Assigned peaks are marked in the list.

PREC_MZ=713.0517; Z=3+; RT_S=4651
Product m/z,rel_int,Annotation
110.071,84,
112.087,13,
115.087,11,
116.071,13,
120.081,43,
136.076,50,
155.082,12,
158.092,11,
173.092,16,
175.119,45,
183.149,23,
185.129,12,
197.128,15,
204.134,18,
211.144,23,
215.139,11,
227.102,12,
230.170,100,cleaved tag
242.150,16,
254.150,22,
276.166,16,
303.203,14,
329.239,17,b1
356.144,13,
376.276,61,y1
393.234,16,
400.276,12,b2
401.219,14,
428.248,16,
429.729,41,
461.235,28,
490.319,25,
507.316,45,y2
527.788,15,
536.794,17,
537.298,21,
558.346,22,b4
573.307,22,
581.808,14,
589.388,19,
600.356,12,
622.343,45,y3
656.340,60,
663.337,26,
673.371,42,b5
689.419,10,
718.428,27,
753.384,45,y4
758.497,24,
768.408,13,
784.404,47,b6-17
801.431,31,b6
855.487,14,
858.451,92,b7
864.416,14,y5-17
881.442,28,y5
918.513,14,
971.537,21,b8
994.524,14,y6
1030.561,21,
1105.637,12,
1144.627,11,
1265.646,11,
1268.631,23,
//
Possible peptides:
1) [TMT6plex]-VAGTDQGITALQMDMK[TMT6plex]: 0.99
Modified residues: a TMT 6/10/11-plex tag on the N-terminus and a TMT 6/10/11-plex tag on K16 | Calculated monoisotopic mass: 2136.1325 Da | Error: +0.4 ppm | Intensity explained: 38%

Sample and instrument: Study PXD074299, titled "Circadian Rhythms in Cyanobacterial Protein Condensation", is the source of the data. Source organism: Synechococcus elongatus PCC 7942 = FACHB-805. Sample details: strain: PCC 7942; time: dawn; extract: soluble supernatant fraction. Enzymatic digestion was performed using trypsin. Mass spectrometer Orbitrap Fusion Lumos, fragmentation HCD.